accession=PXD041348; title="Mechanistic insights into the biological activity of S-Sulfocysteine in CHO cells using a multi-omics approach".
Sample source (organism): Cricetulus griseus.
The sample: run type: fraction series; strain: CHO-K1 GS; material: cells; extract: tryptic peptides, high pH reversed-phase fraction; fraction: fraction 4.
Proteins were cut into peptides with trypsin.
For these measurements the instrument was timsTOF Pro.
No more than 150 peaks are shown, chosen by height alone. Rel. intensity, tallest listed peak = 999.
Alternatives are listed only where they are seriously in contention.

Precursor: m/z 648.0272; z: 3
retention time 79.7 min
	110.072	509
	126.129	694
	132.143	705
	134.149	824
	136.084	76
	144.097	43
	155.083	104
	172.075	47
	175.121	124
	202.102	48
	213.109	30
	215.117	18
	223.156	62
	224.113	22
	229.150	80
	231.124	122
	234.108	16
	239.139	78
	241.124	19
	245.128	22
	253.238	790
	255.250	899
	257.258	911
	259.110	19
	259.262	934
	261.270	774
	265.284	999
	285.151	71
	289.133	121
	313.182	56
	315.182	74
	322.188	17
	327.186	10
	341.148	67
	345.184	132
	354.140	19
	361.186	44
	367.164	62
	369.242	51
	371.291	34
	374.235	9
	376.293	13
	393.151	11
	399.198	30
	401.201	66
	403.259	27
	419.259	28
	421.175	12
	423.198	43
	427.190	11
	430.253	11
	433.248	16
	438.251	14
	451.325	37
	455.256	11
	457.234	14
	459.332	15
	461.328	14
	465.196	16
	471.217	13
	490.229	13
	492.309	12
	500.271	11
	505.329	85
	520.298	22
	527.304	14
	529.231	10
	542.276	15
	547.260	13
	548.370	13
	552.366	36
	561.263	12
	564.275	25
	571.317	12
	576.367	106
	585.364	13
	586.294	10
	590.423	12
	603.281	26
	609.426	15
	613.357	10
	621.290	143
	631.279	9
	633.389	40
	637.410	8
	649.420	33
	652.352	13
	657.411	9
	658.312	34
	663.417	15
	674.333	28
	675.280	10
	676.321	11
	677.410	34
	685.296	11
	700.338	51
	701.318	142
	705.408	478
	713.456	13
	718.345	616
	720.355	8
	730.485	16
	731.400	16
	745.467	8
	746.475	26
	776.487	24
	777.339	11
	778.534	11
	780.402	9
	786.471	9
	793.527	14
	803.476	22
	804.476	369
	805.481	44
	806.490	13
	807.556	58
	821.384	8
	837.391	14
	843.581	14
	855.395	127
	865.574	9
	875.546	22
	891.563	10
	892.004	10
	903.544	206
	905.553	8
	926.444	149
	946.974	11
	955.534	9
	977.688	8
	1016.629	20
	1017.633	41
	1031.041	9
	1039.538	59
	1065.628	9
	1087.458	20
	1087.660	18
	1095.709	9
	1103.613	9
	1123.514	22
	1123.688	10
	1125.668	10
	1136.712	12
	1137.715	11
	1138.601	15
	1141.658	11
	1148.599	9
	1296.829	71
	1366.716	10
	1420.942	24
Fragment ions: 175.12 -> y1 | 564.28 -> y6 | 621.29 -> y7 | 718.35 -> y8 | 855.40 -> y9 | 926.44 -> y10 | 1039.54 -> y11 | 1138.60 -> y12 | 1366.72 -> y14 | 505.33 -> b2 | 576.37 -> b3 | 705.41 -> b4 | 804.48 -> b5 | 903.54 -> b6 | 1016.63 -> b7 | 1087.66 -> b8 | 245.13 -> y2-NH3 | 345.18 -> y3-H2O | 490.23 -> y5-NH3 | 603.28 -> y7-H2O | 700.34 -> y8-H2O | 701.32 -> y8-NH3 | 837.39 -> y9-H2O | 786.47 -> b5-H2O | 376.29 -> a1 | 548.37 -> a3 | 677.41 -> a4 | 776.49 -> a5 | 875.55 -> a6 | 322.19 -> internal-LAH | 401.20 -> internal-TAEV | 110.07 -> imm(H) | 126.13 -> tag reporter | 132.14 -> tag reporter | 134.15 -> tag reporter | 805.48 -> b5 13C | 806.49 -> b5 13C2
Peptide: (+304.21)-VTAEVVLAHPGGGSTSR (high)
Molecular formula: C77[13C]7H141N23[15N]2O27
Calculated mass: 1941.0604 Da
Intensity explained: 42%
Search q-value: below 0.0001
Precursor neutral mass: 1941.060 Da
Order not fixed by the main ion series: V1-T2, G12-S16